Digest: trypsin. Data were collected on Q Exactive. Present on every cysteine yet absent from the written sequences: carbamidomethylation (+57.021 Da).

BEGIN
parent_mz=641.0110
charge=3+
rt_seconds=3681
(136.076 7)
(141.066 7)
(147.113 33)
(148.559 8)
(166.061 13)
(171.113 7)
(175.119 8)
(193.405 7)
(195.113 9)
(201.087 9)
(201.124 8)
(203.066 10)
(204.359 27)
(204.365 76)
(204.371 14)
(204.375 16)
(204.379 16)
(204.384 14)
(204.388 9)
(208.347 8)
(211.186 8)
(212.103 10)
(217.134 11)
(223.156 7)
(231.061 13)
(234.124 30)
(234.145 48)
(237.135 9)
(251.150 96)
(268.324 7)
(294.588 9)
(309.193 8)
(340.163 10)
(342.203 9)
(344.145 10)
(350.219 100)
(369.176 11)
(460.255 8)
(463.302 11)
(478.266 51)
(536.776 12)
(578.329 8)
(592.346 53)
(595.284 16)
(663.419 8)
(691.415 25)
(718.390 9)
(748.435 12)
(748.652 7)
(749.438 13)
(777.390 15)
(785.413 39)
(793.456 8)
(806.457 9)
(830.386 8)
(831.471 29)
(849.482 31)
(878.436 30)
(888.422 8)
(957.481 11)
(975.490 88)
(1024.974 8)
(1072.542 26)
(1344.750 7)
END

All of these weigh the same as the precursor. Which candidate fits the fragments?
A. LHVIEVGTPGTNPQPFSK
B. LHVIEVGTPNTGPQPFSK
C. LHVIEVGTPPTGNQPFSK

Answer: C

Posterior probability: 0.99
Fragment assignments: y(1) (147.11); int. PP (195.11); a(2) (223.16); y(2) (234.15); int. HV (237.14); b(2) (251.15); int. NQP (340.16); int. VIE (342.20); b(3) (350.22); y(4)-18 (460.26); b(4) (463.30); y(4) (478.27); y(10)^2+ (536.78); b(5) (592.35); int. PPTGNQ (595.28); a(6) (663.42); b(6) (691.42); b(7) (748.44); y(7) (777.39); b(8)-18 (831.47); b(8) (849.48); y(8) (878.44); y(9)-18 (957.48); y(9) (975.49); y(10) (1072.54)